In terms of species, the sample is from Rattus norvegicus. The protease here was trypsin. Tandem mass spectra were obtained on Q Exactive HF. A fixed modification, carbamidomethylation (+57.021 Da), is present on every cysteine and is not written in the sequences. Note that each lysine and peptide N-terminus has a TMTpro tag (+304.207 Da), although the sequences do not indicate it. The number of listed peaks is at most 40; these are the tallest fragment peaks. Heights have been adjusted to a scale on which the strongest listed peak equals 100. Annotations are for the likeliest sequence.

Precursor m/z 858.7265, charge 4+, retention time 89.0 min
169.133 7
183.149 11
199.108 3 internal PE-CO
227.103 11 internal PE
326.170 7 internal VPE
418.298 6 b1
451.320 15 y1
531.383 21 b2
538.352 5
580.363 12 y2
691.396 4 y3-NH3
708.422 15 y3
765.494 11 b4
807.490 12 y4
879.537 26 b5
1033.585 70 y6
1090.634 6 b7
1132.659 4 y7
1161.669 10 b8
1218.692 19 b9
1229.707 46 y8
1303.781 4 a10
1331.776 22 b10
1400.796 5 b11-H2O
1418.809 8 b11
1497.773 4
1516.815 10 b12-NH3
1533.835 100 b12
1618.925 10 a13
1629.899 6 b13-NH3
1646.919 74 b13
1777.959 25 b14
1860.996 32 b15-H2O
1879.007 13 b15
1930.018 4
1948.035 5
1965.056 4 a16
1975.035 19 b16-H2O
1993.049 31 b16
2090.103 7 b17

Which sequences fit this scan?
1) LIPHNPNAGLSDLMTNPIPVPEVQEK | very strong, 99%

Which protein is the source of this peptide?
Ryanodine receptor 2 (Ryr2, B0LPN4), residues 4381 to 4406; the same sequence is also encoded elsewhere (other genes: 2).

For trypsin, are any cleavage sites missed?
None present.

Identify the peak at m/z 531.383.
Identity of m/z 531.383: b2 - the first 2 residues (LI), charge 1+.